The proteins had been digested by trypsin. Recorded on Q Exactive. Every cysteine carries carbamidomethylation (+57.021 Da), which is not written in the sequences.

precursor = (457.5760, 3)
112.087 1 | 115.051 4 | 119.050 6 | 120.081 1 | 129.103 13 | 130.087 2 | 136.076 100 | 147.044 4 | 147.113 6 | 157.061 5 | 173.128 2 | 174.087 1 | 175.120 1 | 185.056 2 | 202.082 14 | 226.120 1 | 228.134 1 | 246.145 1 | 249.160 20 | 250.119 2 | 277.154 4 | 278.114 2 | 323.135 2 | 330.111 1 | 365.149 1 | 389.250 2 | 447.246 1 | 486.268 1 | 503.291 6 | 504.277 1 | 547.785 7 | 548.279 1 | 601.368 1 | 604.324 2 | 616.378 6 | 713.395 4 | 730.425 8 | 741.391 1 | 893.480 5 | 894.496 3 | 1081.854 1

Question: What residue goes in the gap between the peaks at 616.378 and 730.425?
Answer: Observed 114.047, residue mass 114.043, matched to asparagine (N).

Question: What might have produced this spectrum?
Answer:
  YLSNYNLNNKK - 0.99

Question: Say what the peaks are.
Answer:
* 129.103 = y1-18
* 130.087 = y1-17
* 136.076 = imm(Y)
* 147.113 = y1
* 174.087 = int(SN-28)
* 202.082 = int(SN)
* 228.134 = int(NL)
* 249.160 = a2
* 250.119 = int(NY-28)
* 277.154 = b2
* 278.114 = int(NY)
* 389.250 = y3
* 447.246 = y7^2
* 486.268 = y4-17
* 503.291 = y4
* 547.785 = y9^2
* 604.324 = y10^2
* 616.378 = y5
* 713.395 = y6-17
* 730.425 = y6
* 893.480 = y7

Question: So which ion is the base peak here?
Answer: m/z 136.076 is labelled imm(Y), which refers to the immonium ion of tyrosine.

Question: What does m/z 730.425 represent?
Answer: The annotation at m/z 730.425 is y6, which stands for the last 6 residues (NLNNKK), charge 1+.

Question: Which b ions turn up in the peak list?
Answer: b2.